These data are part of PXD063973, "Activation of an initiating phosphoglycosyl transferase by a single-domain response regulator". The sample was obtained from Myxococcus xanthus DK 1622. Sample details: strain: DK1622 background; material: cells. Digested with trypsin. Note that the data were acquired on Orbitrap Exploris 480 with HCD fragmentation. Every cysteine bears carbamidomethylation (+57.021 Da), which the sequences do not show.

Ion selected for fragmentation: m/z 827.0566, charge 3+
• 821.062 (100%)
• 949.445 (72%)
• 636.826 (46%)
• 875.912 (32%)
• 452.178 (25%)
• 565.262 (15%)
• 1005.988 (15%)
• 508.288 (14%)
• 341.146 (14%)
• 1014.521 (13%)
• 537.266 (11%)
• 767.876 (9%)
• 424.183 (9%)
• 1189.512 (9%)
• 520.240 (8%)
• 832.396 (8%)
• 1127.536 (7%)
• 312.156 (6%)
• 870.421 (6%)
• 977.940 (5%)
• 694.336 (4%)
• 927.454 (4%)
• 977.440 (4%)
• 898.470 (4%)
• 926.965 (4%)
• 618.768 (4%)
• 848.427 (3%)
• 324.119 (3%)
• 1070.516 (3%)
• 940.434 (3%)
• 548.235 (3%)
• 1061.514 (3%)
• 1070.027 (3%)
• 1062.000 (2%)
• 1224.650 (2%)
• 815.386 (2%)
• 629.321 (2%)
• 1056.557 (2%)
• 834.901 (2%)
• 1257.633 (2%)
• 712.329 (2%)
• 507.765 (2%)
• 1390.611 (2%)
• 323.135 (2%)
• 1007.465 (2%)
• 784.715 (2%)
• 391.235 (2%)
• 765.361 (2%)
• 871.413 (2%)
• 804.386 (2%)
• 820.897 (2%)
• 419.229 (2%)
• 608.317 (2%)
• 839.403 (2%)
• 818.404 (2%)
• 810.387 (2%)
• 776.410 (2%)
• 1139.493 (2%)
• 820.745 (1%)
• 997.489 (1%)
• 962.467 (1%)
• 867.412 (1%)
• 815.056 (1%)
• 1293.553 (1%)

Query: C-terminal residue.
Arginine, written R.

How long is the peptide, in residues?
Number of residues: 21.

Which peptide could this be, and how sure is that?
QPDQIFSEFDGPRNPQDYLGR
Reliability: 99%

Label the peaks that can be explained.
323.135	b3-18
324.119	b3-17
341.146	b3
452.178	b4-17
508.288	y4
520.240	internal QDYL
565.262	b5-17
608.317	y10(2+)
636.826	y11(2+)
694.336	y12(2+)
712.329	b6-17
767.876	y13(2+)
821.062	precursor-18(3+)
832.396	y14(2+)
848.427	y7
875.912	y15(2+)
940.434	y16-18(2+)
949.445	y16(2+)
962.467	y8
977.440	b17-18(2+)
977.940	b17-17(2+)
1005.988	y17(2+)
1061.514	y18-17(2+)
1070.027	y18(2+)
1127.536	y19(2+)
1189.512	b10-18

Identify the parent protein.
oxoglutarate dehydrogenase (succinyl-transferring) (sucA, Q1CZK3), residues 288 to 308.

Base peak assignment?
m/z 821.062 = precursor-18(3+); the whole peptide after loss of water.

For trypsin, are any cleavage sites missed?
Cleavage did not occur after R13; the total is 1.